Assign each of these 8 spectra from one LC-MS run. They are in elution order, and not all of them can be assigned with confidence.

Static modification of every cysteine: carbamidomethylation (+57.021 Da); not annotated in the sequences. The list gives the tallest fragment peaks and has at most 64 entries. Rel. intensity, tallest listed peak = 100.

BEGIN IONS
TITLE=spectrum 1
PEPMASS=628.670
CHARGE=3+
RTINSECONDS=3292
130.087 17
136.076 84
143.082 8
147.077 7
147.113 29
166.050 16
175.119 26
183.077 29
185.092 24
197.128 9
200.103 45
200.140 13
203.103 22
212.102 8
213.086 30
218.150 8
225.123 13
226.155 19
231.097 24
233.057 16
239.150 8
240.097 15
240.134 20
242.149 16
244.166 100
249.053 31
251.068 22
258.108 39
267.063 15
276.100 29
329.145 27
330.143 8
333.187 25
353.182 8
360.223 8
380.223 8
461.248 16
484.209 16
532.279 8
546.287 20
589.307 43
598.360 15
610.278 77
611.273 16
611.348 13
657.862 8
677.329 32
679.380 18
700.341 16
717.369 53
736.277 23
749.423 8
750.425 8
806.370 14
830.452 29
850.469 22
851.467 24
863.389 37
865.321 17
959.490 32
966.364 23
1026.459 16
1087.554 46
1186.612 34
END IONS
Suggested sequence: AQELQKVQELQQQSAR
Est. probability: 99%
Chemical formula: C78H134N26O28; Protein: Myosin-14 (MYH14, Q7Z406); Residues: 875-890
Explained peaks: 175.119 -> y1, 183.077 -> b2-NH3, 200.103 -> b2, 329.145 -> b3, 333.187 -> y3, 461.248 -> y4, 589.307 -> y5, 657.862 -> y11(2+), 700.341 -> y6-NH3, 717.369 -> y6, 830.452 -> y7, 959.490 -> y8, 1087.554 -> y9, 1186.612 -> y10

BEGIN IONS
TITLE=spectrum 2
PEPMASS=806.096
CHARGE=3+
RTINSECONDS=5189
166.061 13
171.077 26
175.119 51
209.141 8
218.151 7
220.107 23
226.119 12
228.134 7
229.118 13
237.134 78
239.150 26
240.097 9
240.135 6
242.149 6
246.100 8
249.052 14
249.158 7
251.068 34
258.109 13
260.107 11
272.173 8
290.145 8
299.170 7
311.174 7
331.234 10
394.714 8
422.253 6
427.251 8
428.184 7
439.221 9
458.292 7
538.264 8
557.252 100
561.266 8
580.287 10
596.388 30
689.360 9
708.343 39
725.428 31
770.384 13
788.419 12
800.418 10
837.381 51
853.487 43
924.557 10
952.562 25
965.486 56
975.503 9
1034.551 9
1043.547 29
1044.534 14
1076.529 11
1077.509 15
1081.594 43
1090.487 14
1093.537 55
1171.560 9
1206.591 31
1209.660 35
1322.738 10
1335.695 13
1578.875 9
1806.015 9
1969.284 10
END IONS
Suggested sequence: VRQLVEQVEQIQKEQNYQR picked at isotope +1
Est. probability: 90%
Chemical formula: C103H171N33O34; Protein: Transmembrane emp24 domain-containing protein 9 (TMED9, Q9BVK6); Residues: 168-186
Explained peaks: 175.119 -> y1, 228.134 -> int QV, 229.118 -> int VE, 239.150 -> b2-NH3, 240.097 -> int EQ-H2O, 242.149 -> int QL, 249.158 -> b4(2+), 258.109 -> int EQ, 427.251 -> b7(2+), 538.264 -> y8-H2O(2+), 580.287 -> y4, 596.388 -> b5, 708.343 -> y5, 725.428 -> b6, 837.381 -> y6, 853.487 -> b7, 924.557 -> a8, 952.562 -> b8, 965.486 -> y7, 1076.529 -> y8-NH3, 1081.594 -> b9, 1093.537 -> y8, 1209.660 -> b10, 1322.738 -> b11, 1578.875 -> b13

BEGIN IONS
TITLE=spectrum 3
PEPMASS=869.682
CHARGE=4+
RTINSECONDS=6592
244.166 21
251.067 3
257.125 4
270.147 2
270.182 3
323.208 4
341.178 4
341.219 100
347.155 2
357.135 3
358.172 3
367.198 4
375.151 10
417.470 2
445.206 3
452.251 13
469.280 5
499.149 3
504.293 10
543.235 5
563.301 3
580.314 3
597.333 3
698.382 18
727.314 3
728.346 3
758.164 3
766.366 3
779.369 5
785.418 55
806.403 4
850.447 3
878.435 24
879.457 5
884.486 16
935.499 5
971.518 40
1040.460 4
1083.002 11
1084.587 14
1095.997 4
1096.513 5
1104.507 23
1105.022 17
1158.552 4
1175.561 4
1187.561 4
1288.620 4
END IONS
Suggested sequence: STGEPLGHVPARMETTHSFGN[Deamidated]PSISVSTQQPPK
Est. probability: 80%
Also possible: STGEPLGHVPARMETTHSFGNPSISVSTQQPPK picked at isotope +1 (confidence 5%)
Deamidation and a 13C precursor both add about 1 Da.
Protein: Lipoma-preferred partner (LPP, Q93052); Residues: 11-43
Explained peaks for the leading candidate: 244.166 -> y2, 257.125 -> int QQ, 323.208 -> y3-H2O, 341.178 -> y6-NH3(2+), 341.219 -> y3, 347.155 -> a4, 357.135 -> b4-H2O, 358.172 -> int TQQ, 375.151 -> b4, 445.206 -> int STQQ, 452.251 -> y4-NH3, 469.280 -> y4, 504.293 -> int PLGHV, 580.314 -> y5-NH3, 597.333 -> y5, 698.382 -> y6, 779.369 -> b8, 785.418 -> y7, 850.447 -> a9, 878.435 -> b9, 884.486 -> y8, 971.518 -> y9, 1084.587 -> y10, 1095.997 -> b21-NH3(2+), 1104.507 -> b21(2+), 1187.561 -> b23-H2O(2+)

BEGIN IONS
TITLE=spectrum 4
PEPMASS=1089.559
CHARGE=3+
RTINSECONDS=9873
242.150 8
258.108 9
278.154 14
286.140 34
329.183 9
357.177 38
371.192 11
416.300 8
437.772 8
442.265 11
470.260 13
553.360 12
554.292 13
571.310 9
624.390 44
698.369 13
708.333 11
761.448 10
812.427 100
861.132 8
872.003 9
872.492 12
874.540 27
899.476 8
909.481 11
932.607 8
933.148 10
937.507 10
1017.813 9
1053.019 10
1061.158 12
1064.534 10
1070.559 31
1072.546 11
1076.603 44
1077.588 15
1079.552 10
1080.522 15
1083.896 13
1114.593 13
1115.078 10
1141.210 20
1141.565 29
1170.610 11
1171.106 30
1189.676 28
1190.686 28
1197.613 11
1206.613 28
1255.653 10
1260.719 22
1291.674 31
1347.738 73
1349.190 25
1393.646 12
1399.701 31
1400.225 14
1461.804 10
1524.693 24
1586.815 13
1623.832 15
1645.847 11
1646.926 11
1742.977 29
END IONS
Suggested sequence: VADALTN[Deamidated]AVAHVDDMPNALSALSDLHAHKLR
Est. probability: 98%
Chemical formula: C140H228N42O46S; Protein: Hemoglobin subunit alpha (HBA1, P69905); Residues: 63-93
Explained peaks: 242.150 -> int AVA, 258.108 -> int ADA, 286.140 -> b3, 329.183 -> a4, 357.177 -> b4, 371.192 -> int ADAL, 416.300 -> y3, 437.772 -> y7(2+), 442.265 -> a5, 470.260 -> b5, 553.360 -> y4, 554.292 -> int PNALSA, 571.310 -> b6, 624.390 -> y5, 761.448 -> y6, 872.003 -> y16(2+), 874.540 -> y7, 909.481 -> b10-H2O, 937.507 -> y17(2+), 1064.534 -> b11, 1076.603 -> y9, 1083.896 -> precursor-NH3(3+), 1170.610 -> y21(2+), 1171.106 -> y21(2+) M+1, 1189.676 -> y10, 1190.686 -> y10 M+1, 1197.613 -> y22-NH3(2+), 1255.653 -> y23(2+), 1260.719 -> y11, 1347.738 -> y12, 1393.646 -> b14, 1524.693 -> b15, 1742.977 -> y16

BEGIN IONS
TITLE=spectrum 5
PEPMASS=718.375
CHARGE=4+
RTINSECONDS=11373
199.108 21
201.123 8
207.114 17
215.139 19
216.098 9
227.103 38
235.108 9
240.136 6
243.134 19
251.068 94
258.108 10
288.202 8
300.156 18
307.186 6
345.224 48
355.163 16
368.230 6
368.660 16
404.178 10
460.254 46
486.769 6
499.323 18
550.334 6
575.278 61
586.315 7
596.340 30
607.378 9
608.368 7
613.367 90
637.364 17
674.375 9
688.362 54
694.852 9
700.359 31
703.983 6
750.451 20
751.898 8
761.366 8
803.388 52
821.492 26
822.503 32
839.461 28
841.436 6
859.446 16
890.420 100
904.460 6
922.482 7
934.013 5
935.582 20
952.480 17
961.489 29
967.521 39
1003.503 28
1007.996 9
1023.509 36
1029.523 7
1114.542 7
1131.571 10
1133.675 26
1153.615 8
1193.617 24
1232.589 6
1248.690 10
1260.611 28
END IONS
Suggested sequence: KGISLNPEQWSQLKEQISDIDDAVR picked at isotope +1
Est. probability: 80%
Also possible: KGISLNPEQWSQ[Deamidated]LKEQISDIDDAVR (confidence 10%)
Deamidation and a 13C precursor both add about 1 Da.
Protein: Activated RNA polymerase II transcriptional coactivator p15 (SUB1, P53999); Residues: 101-125
Explained peaks for the leading candidate: 199.108 -> int PE-CO, 201.123 -> int IS, 216.098 -> int SQ, 227.103 -> int PE, 258.108 -> int EQ, 307.186 -> b6(2+), 345.224 -> y3, 355.163 -> int PEQ, 368.230 -> b4-H2O, 460.254 -> y4, 499.323 -> b5, 575.278 -> y5, 596.340 -> b6-NH3, 613.367 -> b6, 688.362 -> y6, 694.852 -> y12(2+), 803.388 -> y7, 839.461 -> b8, 890.420 -> y8, 967.521 -> b9, 1003.503 -> y9, 1114.542 -> y10-NH3, 1131.571 -> y10, 1260.611 -> y11

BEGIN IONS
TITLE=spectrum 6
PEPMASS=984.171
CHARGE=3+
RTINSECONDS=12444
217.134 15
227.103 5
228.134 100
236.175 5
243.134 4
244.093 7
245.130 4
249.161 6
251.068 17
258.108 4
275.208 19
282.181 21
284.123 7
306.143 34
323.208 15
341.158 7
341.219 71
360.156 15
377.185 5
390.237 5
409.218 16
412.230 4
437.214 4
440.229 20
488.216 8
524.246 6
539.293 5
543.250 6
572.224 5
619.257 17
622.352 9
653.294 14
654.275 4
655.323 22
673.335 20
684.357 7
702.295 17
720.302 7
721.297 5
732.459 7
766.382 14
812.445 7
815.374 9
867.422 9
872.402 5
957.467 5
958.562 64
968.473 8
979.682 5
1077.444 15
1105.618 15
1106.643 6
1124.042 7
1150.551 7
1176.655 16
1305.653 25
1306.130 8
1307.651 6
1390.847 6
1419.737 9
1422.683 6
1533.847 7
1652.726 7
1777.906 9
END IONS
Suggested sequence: NLIPFDQMTIEDLNEAFPETKLDKK picked at isotope +1
Est. probability: 85%
Chemical formula: C132H209N31O43S; Protein: ATP synthase peripheral stalk subunit d, mitochondrial (ATP5PD, O75947); Residues: 124-148
Explained peaks: 228.134 -> b2, 275.208 -> y2, 323.208 -> b3-H2O, 341.219 -> b3, 360.156 -> int PFD, 390.237 -> y3, 488.216 -> int PFDQ, 619.257 -> int PFDQM, 684.357 -> int PETKLD, 720.302 -> int PFDQMT, 732.459 -> y6, 958.562 -> y8, 1105.618 -> y9, 1176.655 -> y10, 1419.737 -> y12

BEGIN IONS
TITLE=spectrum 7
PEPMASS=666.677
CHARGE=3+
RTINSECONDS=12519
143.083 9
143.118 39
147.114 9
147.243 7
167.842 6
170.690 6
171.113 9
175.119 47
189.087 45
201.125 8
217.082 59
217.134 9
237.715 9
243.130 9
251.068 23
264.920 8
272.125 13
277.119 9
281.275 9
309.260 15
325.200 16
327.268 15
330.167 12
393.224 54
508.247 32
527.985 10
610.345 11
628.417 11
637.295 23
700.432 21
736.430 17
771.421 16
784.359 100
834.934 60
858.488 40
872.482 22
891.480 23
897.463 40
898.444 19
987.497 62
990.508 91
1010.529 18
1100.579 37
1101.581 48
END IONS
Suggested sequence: SELPRFQELIFEDFAR picked at isotope +1
Est. probability: 90%
Chemical formula: C92H137N23O27; Protein: Protein Niban 2 (NIBAN2, Q96TA1); Residues: 514-529
Explained peaks: 175.119 -> y1, 189.087 -> a2, 217.082 -> b2, 277.119 -> int FE, 330.167 -> b3, 393.224 -> y3, 508.247 -> y4, 637.295 -> y5, 771.421 -> int PRFQEL, 784.359 -> y6, 897.463 -> y7, 987.497 -> b8, 1010.529 -> y8, 1100.579 -> b9, 1101.581 -> b9 M+1

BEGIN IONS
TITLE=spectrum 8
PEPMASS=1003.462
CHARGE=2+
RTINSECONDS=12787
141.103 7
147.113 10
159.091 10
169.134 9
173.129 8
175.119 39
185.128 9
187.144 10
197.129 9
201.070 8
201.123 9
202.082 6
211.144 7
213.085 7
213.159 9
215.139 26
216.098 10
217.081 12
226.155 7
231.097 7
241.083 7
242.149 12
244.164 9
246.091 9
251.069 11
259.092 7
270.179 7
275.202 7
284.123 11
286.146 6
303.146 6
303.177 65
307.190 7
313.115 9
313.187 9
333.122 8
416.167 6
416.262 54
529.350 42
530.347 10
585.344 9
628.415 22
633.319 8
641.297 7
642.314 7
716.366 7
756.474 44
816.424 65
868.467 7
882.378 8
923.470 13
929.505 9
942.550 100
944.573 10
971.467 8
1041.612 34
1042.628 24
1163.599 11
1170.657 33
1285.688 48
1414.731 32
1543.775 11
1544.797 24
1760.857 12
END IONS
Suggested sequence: MNSEEEDEVWQVIIGAR picked at isotope +1
Est. probability: 60%
Also possible: MN[Deamidated]SEEEDEVWQVIIGAR (confidence 30%)
Deamidation and a 13C precursor both add about 1 Da.
Protein: Diablo IAP-binding mitochondrial protein (DIABLO, Q9NR28); Residues: 124-140
Explained peaks for the leading candidate: 159.091 -> imm W, 175.119 -> y1, 202.082 -> int NS, 213.159 -> int VI, 217.081 -> int SE, 231.097 -> int EE-CO, 241.083 -> int EE-H2O, 242.149 -> int IGA, 246.091 -> b2, 259.092 -> int EE, 286.146 -> y3-NH3, 303.177 -> y3, 333.122 -> b3, 416.262 -> y4, 529.350 -> y5, 628.415 -> y6, 756.474 -> y7, 942.550 -> y8, 1041.612 -> y9, 1170.657 -> y10, 1285.688 -> y11, 1414.731 -> y12, 1543.775 -> y13

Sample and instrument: The biological source of the sample is Homo sapiens. Experimental condition: material: colon mucosa biopsy; clinical group: rheumatoid arthritis, gastrointestinal healthy; method: label-free LC-MS/MS, Q Exactive Plus, positive DDA. For digestion, trypsin was used. Fragmented using HCD.